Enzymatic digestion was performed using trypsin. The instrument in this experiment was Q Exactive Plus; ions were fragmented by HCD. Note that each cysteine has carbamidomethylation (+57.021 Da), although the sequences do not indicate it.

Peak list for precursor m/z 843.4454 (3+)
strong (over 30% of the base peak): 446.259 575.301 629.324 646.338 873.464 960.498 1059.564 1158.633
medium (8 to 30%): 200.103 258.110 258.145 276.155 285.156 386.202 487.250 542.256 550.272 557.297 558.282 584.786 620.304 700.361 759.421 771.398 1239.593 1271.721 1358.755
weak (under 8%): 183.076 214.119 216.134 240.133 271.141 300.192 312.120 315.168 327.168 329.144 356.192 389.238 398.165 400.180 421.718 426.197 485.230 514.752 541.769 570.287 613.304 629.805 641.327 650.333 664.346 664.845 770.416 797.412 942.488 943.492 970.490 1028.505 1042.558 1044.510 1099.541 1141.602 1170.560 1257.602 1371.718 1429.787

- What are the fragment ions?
  internal AQ: 200.10
internal AAA: 214.12
b2: 216.13
internal QE: 258.11
y2-18: 258.15
internal AAQ: 271.14
y2: 276.16
internal AAAA: 285.16
internal SLV: 300.19
b7(2+): 315.17
b3-18: 327.17
internal AQE: 329.14
b9(2+): 386.20
y3: 389.24
internal AAQE: 400.18
b10(2+): 421.72
y4: 446.26
b5: 487.25
b12(2+): 550.27
y5-18: 557.30
b6: 558.28
y5: 575.30
b14-18(2+): 620.30
b7: 629.32
y6: 646.34
b8: 700.36
y7: 759.42
b9: 771.40
y8: 873.46
y9-18: 942.49
y9: 960.50
b11: 970.49
y10: 1059.56
b12: 1099.54
y11-17: 1141.60
y11: 1158.63
b14-18: 1239.59
b14: 1257.60
y12: 1271.72
y13: 1358.76
y14: 1429.79

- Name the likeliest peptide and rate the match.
  SKEAAAAAAAQEASLVVSNLAEGLEK
Match probability: 0.99

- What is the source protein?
  Chemoreceptor McpA (mcpA, Q00986), residues 287 to 312.

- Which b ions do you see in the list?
  b2, b5, b6, b7, b8, b9, b10, b11, b12 and b14.

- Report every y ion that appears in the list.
  y2, y3, y4, y5, y6, y7, y8, y9, y10, y11, y12, y13 and y14.

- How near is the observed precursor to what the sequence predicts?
  The calculated value is m/z 843.4449, and the resulting error is +0.6 ppm.